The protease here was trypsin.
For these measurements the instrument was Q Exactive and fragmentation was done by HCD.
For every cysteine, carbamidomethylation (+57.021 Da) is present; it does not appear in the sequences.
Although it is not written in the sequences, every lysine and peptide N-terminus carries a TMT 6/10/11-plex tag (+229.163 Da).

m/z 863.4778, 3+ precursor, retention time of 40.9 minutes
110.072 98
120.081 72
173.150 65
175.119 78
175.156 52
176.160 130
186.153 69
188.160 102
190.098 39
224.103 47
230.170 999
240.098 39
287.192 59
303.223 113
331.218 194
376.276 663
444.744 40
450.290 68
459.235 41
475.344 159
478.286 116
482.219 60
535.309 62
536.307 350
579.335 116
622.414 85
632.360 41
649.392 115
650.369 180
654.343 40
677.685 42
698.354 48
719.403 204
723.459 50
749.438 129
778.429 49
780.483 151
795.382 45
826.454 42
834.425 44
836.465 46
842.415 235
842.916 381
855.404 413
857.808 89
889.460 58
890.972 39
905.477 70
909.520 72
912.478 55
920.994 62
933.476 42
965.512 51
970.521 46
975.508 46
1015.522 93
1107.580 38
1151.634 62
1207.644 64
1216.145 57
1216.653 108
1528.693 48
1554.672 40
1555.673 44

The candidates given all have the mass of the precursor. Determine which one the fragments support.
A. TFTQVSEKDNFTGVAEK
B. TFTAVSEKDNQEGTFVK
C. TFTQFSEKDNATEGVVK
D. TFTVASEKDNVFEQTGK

Answer: B (TFTAVSEKDNQEGTFVK). Matched b and y ions: 4 for A, 16 for B, 5 for C and 9 for D.

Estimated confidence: secure, 99%
Identified fragments: 120.081 immonium F, 230.170 whole tag, 303.223 a1, 331.218 b1, 376.276 y1, 450.290 a2, 475.344 y2, 478.286 b2, 579.335 b3, 622.414 y3, 632.360 b4-H2O, 650.369 b4, 719.403 b9++, 723.459 y4, 749.438 b5, 780.483 y5, 836.465 b6, 857.808 parent-NH3+++, 909.520 y6, 933.476 b13++, 965.512 b7, 1151.634 y8